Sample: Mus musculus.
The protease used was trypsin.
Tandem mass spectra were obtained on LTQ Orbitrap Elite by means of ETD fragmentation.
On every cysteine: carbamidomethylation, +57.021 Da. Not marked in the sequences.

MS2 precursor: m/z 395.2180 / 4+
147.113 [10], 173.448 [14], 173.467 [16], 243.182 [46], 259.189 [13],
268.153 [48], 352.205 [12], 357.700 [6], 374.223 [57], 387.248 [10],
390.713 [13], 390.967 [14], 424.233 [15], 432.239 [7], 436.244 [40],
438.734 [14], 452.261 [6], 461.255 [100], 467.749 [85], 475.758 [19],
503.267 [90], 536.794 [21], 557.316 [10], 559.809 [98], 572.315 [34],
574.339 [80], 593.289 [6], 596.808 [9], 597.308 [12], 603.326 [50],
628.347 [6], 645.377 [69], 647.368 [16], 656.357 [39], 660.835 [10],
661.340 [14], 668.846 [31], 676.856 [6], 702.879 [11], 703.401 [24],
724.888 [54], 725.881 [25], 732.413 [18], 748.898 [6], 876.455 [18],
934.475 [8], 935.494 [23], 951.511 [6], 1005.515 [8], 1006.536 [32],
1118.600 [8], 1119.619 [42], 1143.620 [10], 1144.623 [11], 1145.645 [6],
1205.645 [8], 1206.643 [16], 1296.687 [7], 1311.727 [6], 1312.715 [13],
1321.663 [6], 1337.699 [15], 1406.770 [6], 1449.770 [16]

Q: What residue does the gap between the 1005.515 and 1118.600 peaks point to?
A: For a gap of 113.085, the match is leucine or isoleucine (L/I), with residue mass 113.084.

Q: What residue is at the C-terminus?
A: The residue is lysine (K).

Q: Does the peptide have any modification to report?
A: Nope.

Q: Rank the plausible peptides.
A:
* KPMSLASGSVPAAPHK, 99%

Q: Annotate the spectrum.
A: 147.11 (y1) | 243.18 (c2) | 268.15 (z2) | 352.21 (z7^2) | 374.22 (c3) | 424.23 (z9^2) | 436.24 (z4) | 438.73 (c9^2) | 452.26 (y4) | 461.26 (c4) | 467.75 (z10^2) | 503.27 (z11^2) | 536.79 (c11^2) | 559.81 (z12^2) | 572.32 (c12^2) | 574.34 (c5) | 603.33 (z13^2) | 645.38 (c6) | 656.36 (c14^2) | 668.85 (z14^2) | 703.40 (z7) | 724.89 (c15^2) | 732.41 (c7) | 876.46 (c9) | 935.49 (z10+1) | 1005.52 (z11) | 1006.54 (z11+1) | 1118.60 (z12) | 1119.62 (z12+1) | 1143.62 (c12) | 1144.62 (c12 iso1) | 1205.65 (z13) | 1206.64 (z13+1) | 1311.73 (c14) | 1337.70 (z14+1)

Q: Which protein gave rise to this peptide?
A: Microtubule-associated protein 4 (Map4, P27546), residues 710 to 725.

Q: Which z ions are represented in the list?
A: z2, z4, z7, z9, z10, z11, z12, z13 and z14.